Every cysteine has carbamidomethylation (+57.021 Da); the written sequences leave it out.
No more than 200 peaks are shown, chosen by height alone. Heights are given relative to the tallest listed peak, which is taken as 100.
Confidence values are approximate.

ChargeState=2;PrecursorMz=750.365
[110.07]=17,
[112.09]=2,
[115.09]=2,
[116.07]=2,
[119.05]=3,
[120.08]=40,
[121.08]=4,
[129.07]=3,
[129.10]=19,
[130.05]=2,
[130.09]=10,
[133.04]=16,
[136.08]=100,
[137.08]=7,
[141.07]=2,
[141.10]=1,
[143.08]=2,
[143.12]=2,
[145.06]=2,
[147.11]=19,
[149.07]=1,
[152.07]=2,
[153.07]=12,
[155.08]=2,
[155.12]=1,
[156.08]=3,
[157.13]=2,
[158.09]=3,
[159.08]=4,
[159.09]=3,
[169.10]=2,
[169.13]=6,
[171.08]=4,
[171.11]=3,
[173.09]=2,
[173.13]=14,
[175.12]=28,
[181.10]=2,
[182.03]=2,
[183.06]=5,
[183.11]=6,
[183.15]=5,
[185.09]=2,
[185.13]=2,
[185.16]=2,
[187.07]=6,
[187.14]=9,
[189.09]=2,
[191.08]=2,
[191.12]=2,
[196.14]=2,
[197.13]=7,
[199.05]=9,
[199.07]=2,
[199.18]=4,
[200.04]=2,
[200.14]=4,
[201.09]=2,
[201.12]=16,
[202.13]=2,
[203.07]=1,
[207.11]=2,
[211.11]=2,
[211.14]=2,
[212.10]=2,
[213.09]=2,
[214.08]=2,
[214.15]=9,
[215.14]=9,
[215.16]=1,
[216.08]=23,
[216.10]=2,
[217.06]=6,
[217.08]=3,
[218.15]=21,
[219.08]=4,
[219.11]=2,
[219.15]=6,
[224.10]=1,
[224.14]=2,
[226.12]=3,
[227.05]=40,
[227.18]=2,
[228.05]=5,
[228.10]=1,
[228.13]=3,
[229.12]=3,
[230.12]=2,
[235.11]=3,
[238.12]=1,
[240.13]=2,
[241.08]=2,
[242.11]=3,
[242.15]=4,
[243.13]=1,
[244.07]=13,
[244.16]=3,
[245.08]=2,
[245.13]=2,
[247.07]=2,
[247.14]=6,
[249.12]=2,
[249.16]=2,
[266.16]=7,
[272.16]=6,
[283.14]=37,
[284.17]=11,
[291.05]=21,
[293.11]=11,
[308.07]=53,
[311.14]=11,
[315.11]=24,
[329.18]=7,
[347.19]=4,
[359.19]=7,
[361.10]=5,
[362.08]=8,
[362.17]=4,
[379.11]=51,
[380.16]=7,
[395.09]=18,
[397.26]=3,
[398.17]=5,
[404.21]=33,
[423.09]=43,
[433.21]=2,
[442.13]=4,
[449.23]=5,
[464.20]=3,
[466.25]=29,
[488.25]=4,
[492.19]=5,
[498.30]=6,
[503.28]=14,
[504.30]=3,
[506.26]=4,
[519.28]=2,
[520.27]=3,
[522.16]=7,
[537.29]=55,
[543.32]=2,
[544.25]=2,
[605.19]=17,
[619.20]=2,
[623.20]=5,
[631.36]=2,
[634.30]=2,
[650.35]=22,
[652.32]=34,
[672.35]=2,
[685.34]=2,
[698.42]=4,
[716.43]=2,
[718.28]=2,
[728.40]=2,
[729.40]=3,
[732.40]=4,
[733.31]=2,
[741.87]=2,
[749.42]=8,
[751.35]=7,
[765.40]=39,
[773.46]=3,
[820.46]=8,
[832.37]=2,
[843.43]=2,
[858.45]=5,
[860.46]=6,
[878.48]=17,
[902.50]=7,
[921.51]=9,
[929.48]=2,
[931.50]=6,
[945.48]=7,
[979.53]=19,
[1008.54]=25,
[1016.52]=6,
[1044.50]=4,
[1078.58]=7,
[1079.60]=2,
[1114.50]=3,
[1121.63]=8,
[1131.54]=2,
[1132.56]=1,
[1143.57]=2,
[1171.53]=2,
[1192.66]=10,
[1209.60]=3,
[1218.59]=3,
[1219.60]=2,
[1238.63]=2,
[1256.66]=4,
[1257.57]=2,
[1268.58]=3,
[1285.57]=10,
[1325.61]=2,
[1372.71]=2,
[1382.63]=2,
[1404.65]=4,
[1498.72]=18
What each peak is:
147.11  y1 +K
218.15  y2 +A
347.19  y3 +E
404.21  y4 +G
503.28  y5 +V
650.35  y6 +F
820.46  y8 +AV
921.51  y9 +T
1008.54  y10 +S
1121.63  y11 +L
1192.66  y12 +A
308.07  b2 +CM[Oxidation]
379.11  b3 +A
492.19  b4 +L
129.10  y1-H2O
130.09  y1-NH3
200.14  y2-H2O
201.12  y2-NH3
329.18  y3-H2O
244.07  b2-CH4SO
315.11  b3-CH4SO
361.10  b3-H2O
832.37  b8-H2O
1218.59  b12-CH4SO
133.04  a1
464.20  a4
359.19  int. STAV
433.21  int. FVGE
120.08  immonium F
121.08  immonium F M+1
202.13  y2-NH3 M+1
245.08  b2-CH4SO M+1
1219.60  b12-CH4SO M+1
Candidates, best first:
#1 CM[Oxidation]ALSTAVFVGEAK, 99%
Mods: oxidation on M2
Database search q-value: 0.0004
Residues the ladder does not order: C1-M2, A7-V8

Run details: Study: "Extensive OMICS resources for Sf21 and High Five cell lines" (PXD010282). Organisms in this study: Spodoptera frugiperda and Trichoplusia ni. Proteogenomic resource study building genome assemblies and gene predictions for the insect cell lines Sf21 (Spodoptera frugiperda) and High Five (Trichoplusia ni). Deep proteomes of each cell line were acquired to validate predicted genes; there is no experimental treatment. Sample conditions: strain: Sf21; material: cells; extract: tryptic peptides, high pH reversed-phase prefractionated; method: MaxQuant Andromeda peak list, HCD FTMS. Protein digestion was performed with trypsin. These are deconvoluted peaks, so an ion of higher charge, the precursor included, can appear at its 1+ m/z.